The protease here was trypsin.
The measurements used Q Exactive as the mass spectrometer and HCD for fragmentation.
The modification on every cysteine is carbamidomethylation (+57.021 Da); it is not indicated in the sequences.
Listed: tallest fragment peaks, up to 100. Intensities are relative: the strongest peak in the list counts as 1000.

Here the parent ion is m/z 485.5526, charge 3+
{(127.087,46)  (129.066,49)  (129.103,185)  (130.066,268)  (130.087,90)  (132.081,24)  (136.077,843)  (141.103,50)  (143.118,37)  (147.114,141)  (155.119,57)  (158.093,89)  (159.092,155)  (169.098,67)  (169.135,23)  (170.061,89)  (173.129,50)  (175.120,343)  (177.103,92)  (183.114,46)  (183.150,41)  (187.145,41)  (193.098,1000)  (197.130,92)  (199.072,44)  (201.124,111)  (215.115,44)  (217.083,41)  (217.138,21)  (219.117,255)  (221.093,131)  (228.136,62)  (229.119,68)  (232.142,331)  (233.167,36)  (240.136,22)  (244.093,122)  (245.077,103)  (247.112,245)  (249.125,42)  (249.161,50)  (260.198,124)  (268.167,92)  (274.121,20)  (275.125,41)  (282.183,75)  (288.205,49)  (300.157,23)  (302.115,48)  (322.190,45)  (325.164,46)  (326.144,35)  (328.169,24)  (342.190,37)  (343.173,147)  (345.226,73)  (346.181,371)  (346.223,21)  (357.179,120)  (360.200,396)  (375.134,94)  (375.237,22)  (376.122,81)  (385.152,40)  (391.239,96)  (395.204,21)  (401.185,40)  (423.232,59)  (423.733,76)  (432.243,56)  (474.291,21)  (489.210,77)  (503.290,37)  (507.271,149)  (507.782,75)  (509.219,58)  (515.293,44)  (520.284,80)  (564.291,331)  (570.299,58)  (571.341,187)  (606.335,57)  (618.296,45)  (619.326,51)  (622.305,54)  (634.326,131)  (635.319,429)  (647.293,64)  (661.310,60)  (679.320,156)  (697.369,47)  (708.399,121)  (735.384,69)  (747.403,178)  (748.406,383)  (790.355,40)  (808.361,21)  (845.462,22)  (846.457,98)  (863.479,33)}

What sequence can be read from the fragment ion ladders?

The precursor sits at m/z 485.5526 with charge 3+, so the neutral mass is 1453.636 Da.

Start at 19.018 (water plus a proton) and follow the y series from the C-terminus:
y1 175.120: +156.102 = R
y2 232.142: +57.022 = G
y3 360.200: +128.058 = Q
y4 507.271: +147.071 = F
y5 564.291: +57.020 = G
y6 679.320: +115.029 = D
y7 808.361: +129.041 = E
What is left from the last y ion to MH+: 646.28 = a stretch of undetermined residues

For the b series, read from the N-terminus and start from a proton (1.007):
b2 247.112: +246.105 = a gap that may be M(+15.99) + V (this step gives no order)
b3 346.181: +99.069 = V
b5 647.293: +301.112 = a gap that may be D + W (this step gives no order)

The steps fix <246.105>V<301.112>EDGFQGR, where a mass stands for residues that they leave open.

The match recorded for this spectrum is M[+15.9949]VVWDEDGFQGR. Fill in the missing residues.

246.105 = M[+15.9949]V (calculated 246.104)
301.112 = WD (calculated 301.106)
The whole peptide comes to 1453.630 Da, against 1453.636 measured.

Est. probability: 99%
Marked peaks: 175.120 [y(1)]; 232.142 [y(2)]; 360.200 [y(3)]; 507.271 [y(4)]; 564.291 [y(5)]; 679.320 [y(6)]; 808.361 [y(7)]; 247.112 [b(2)]; 346.181 [b(3)]; 647.293 [b(5)]; 158.093 [y(1)-NH3]; 215.115 [y(2)-NH3]; 342.190 [y(3)-H2O]; 343.173 [y(3)-NH3]; 661.310 [y(6)-H2O]; 790.355 [y(7)-H2O]; 183.114 [b(2)-CH4SO]; 282.183 [b(3)-CH4SO]; 328.169 [b(3)-H2O]; 219.117 [a(2)]; 401.185 [internal VWD]; 159.092 [imm W]